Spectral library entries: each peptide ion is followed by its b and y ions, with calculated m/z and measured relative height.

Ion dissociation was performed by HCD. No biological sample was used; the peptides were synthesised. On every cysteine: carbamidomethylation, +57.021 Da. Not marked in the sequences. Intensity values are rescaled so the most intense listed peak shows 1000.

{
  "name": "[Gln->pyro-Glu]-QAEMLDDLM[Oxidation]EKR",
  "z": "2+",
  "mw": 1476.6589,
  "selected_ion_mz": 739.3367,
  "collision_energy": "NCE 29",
  "ions": {"175.119": [280, "y1"], "183.076": [110, "b2"], "303.214": [290, "y2"], "312.119": [1000, "b3"], "404.205": [100, "y6++"], "432.257": [170, "y3"], "443.159": [730, "b4"], "461.719": [110, "y7++"], "518.261": [300, "y8++"], "556.244": [250, "b5"], "579.292": [170, "y4"], "583.781": [310, "y9++"], "648.302": [100, "y10++"], "671.271": [50, "b6"], "692.376": [240, "y5"], "786.297": [90, "b7"], "807.403": [360, "y6"], "899.382": [40, "b8"], "922.430": [860, "y7"], "1035.514": [380, "y8"], "1046.417": [10, "b9"], "1166.554": [60, "y9"]}
}

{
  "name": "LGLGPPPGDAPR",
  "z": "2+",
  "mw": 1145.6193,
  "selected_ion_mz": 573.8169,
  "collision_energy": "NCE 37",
  "ions": {"171.113": [130, "b2"], "175.119": [70, "y1"], "272.172": [80, "y2"], "284.197": [10, "b3"], "306.659": [180, "y6++"], "341.218": [40, "b4"], "343.209": [420, "y3"], "355.185": [650, "y7++"], "403.711": [340, "y8++"], "458.236": [30, "y4"], "515.257": [70, "y5"], "612.310": [650, "y6"], "709.363": [1000, "y7"], "806.416": [480, "y8"], "863.437": [480, "y9"], "976.521": [30, "y10"], "1033.542": [80, "y11"]}
}

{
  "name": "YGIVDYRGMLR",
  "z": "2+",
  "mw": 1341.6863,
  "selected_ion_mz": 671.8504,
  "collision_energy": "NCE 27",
  "ions": {"175.119": [200, "y1"], "221.092": [40, "b2"], "334.176": [90, "b3"], "398.218": [1000, "y6++"], "433.245": [20, "b4"], "455.732": [30, "y7++"], "476.265": [50, "y4"], "505.266": [30, "y8++"], "548.271": [50, "b5"], "584.795": [20, "b10++"], "590.319": [40, "y10++"], "795.429": [80, "y6"], "867.436": [30, "b7"], "1009.525": [20, "y8"], "1168.582": [120, "b10"]}
}

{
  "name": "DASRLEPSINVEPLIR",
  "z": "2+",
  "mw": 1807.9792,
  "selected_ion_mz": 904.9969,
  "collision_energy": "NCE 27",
  "ions": {"175.119": [180, "y1"], "430.204": [60, "b4"], "498.340": [410, "y4"], "543.289": [20, "b5"], "569.335": [10, "y10++"], "591.809": [20, "b11++"], "627.382": [20, "y5"], "656.331": [10, "b12++"], "672.331": [270, "b6"], "726.451": [10, "y6"], "811.965": [40, "y14++"], "840.494": [30, "y7"], "847.483": [1000, "y15++"], "953.578": [10, "y8"], "969.500": [20, "b9"], "1083.543": [20, "b10"], "1137.663": [340, "y10"], "1182.611": [20, "b11"], "1266.705": [40, "y11"], "1311.654": [300, "b12"], "1379.789": [60, "y12"], "1521.791": [20, "b14"], "1634.875": [60, "b15"]}
}

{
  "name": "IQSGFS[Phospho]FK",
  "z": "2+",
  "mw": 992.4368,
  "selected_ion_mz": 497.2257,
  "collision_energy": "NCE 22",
  "ions": {"147.113": [20, "y1"], "242.150": [600, "b2"], "294.181": [40, "y2"], "329.182": [50, "b3"], "440.684": [120, "y7++"], "461.180": [20, "y3"], "608.248": [10, "y4"], "665.269": [70, "y5"], "752.302": [1000, "y6"], "880.360": [50, "y7"]}
}

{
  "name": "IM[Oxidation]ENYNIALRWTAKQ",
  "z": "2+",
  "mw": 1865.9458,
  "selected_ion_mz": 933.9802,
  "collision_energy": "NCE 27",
  "ions": {"147.076": [364, "y1"], "261.127": [591, "b2"], "275.171": [727, "y2"], "346.208": [500, "y3"], "390.169": [182, "b3"], "447.256": [273, "y4"], "504.212": [227, "b4"], "633.336": [136, "y5"], "667.276": [273, "b5"], "739.399": [364, "y12++"], "761.380": [227, "b12++"], "781.319": [182, "b6"], "789.437": [591, "y6"], "796.898": [318, "b13++"], "803.920": [545, "y13++"], "860.946": [818, "b14++"], "877.438": [500, "y14++"], "894.403": [318, "b7"], "965.440": [273, "b8"], "973.558": [1000, "y8"], "1086.642": [409, "y9"], "1200.685": [727, "y10"], "1234.625": [227, "b10"], "1363.748": [182, "y11"], "1420.704": [318, "b11"], "1477.791": [364, "y12"], "1521.752": [636, "b12"], "1592.789": [545, "b13"], "1606.834": [455, "y13"]}
}

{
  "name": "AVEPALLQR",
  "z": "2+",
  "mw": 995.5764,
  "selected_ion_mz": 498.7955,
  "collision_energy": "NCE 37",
  "ions": {"171.113": [420, "b2"], "175.119": [150, "y1"], "300.155": [20, "b3"], "303.178": [140, "y2"], "349.221": [150, "y6++"], "416.262": [280, "y3"], "529.346": [220, "y4"], "600.383": [330, "y5"], "697.436": [1000, "y6"], "826.478": [210, "y7"]}
}

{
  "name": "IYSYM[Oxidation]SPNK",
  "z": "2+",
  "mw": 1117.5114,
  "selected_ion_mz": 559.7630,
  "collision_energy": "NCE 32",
  "ions": {"147.113": [20, "y1"], "261.156": [30, "y2"], "277.155": [220, "b2"], "358.208": [270, "y3"], "364.187": [30, "b3"], "378.173": [20, "y6++"], "445.241": [150, "y4"], "503.221": [30, "y8++"], "592.276": [110, "y5"], "755.339": [140, "y6"], "842.371": [1000, "y7"], "1005.435": [290, "y8"]}
}

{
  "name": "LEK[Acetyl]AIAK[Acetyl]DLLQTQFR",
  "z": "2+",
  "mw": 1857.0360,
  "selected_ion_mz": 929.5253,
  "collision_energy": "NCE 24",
  "ions": {"175.119": [70, "y1"], "243.134": [20, "b2"], "322.187": [140, "y2"], "413.239": [350, "b3"], "450.246": [140, "y3"], "484.277": [490, "b4"], "551.294": [390, "y4"], "597.361": [320, "b5"], "654.382": [10, "b11++"], "668.398": [170, "b6"], "679.352": [430, "y5"], "723.409": [10, "y12++"], "792.436": [280, "y6"], "808.462": [270, "y13++"], "838.503": [180, "b7"], "872.983": [30, "y14++"], "905.520": [180, "y7"], "953.530": [130, "b8"], "1020.547": [550, "y8"], "1066.614": [190, "b9"], "1179.698": [150, "b10"], "1190.653": [490, "y9"], "1261.690": [1000, "y10"], "1307.757": [90, "b11"], "1374.774": [390, "y11"], "1408.805": [40, "b12"], "1445.811": [280, "y12"], "1536.863": [20, "b13"], "1615.917": [20, "y13"], "1683.932": [10, "b14"]}
}

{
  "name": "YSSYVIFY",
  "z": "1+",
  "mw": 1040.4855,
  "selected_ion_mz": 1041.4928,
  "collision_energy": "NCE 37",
  "ions": {"182.081": [82, "y1"], "251.103": [1000, "b2"], "329.150": [204, "y2"], "338.135": [755, "b3"], "501.198": [82, "b4"], "600.266": [41, "b5"]}
}

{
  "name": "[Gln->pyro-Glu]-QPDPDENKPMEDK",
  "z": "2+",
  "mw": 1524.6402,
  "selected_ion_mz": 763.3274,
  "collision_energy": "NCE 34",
  "ions": {"147.113": [250, "y1"], "209.092": [250, "b2"], "262.140": [500, "y2"], "324.119": [170, "b3"], "391.182": [160, "y3"], "421.172": [80, "b4"], "495.732": [50, "y8++"], "522.223": [130, "y4"], "536.199": [260, "b5"], "553.245": [50, "y9++"], "601.772": [750, "y10++"], "619.276": [1000, "y5"], "665.241": [80, "b6"], "747.371": [150, "y6"], "779.284": [30, "b7"], "861.413": [170, "y7"], "990.456": [160, "y8"], "1105.483": [130, "y9"], "1135.472": [30, "b10"], "1202.536": [100, "y10"], "1264.515": [30, "b11"], "1379.542": [40, "b12"]}
}